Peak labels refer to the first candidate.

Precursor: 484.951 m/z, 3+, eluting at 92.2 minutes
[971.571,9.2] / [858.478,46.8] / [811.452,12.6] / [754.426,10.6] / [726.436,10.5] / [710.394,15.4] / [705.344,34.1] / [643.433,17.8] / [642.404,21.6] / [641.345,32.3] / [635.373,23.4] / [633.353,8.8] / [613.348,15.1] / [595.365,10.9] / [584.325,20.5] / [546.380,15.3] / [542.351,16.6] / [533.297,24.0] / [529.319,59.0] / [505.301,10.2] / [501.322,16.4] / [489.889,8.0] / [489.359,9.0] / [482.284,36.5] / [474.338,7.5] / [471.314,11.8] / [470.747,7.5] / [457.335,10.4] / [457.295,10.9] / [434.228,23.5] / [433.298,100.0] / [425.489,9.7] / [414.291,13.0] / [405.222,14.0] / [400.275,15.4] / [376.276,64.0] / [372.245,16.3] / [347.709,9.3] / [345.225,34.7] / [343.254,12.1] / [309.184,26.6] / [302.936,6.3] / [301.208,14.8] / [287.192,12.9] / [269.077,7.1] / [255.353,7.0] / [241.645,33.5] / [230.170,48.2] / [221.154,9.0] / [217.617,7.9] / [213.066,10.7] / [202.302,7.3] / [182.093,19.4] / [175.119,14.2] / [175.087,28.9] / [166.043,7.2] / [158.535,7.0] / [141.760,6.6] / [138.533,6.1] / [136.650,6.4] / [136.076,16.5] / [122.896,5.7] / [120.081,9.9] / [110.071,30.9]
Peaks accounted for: 175.119 = y1, 345.225 = y3, 482.284 = y4, 241.645 = y4++, 595.365 = y5, 710.394 = y6, 343.254 = b1, 400.275 = b2, 529.319 = b3, 642.404 = b4, 858.478 = b6, 971.571 = b7, 501.322 = a3, 110.071 = imm. H, 230.170 = whole tag
Suggested sequence: (+229.16)-LGELTDLHGLR
Probability: 0.99
Modified residues: a TMT 6/10/11-plex tag on the N-terminus | Theoretical neutral mass: 1451.8299 Da | Share of listed intensity explained: 34% | Bond coverage: 9 of 10 | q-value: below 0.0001 | Taxon: Felis catus

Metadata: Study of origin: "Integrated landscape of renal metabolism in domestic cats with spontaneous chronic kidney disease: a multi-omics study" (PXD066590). Origin (species): Felis catus. Sample conditions: material: kidney medulla. The sample was digested using trypsin. Mass spectrometer used: Orbitrap Fusion Lumos.